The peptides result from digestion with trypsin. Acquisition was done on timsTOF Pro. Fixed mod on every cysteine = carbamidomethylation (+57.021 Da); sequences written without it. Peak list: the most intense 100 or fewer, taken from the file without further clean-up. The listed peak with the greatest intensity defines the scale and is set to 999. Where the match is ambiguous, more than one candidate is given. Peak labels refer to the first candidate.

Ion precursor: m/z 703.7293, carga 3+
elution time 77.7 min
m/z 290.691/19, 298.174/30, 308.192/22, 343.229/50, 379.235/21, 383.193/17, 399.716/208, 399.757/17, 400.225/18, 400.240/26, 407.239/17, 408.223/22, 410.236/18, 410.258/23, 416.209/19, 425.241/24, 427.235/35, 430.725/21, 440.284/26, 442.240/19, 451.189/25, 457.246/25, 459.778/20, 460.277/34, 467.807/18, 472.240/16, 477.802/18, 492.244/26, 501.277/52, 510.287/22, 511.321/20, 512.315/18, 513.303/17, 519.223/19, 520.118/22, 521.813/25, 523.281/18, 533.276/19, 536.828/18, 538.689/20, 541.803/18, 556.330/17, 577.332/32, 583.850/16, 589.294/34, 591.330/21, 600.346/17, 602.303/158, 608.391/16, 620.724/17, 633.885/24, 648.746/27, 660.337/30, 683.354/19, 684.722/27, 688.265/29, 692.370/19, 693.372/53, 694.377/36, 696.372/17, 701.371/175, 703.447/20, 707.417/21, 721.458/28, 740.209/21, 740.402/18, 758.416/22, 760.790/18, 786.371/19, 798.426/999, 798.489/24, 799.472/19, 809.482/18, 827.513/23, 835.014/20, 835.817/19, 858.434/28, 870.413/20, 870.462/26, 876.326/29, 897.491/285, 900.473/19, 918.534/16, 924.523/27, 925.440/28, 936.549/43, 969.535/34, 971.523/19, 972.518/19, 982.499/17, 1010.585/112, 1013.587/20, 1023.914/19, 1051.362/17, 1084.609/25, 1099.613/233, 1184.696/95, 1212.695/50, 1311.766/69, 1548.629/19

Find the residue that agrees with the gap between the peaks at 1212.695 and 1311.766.
Here the gap is 99.071, a match for valine (V) with its residue mass of 99.068.

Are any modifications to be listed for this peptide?
The answer is no.

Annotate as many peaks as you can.
602.303 y5, 701.371 y6 +V, 798.426 y7 +P, 399.716 y7++, 897.491 y8 +V, 1010.585 y9 +I, 343.229 b3 +LKT, 440.284 b4 +P, 511.321 b5 +A, 721.458 b7 +PL, 936.549 b9 +SQ, 1099.613 b10 +Y, 1212.695 b11 +I, 1311.766 b12 +V, 918.534 b9-H2O, 459.778 b9-H2O++, 541.803 b10-NH3++, 1184.696 a11, 298.174 internal PLS, 379.235 internal PAPL, 492.244 internal LSQY, 589.294 internal PLSQY

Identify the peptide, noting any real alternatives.
LKTPAPLSQYIVPVCLPGR
Confidence in the match: 0.99
Other candidates: none in contention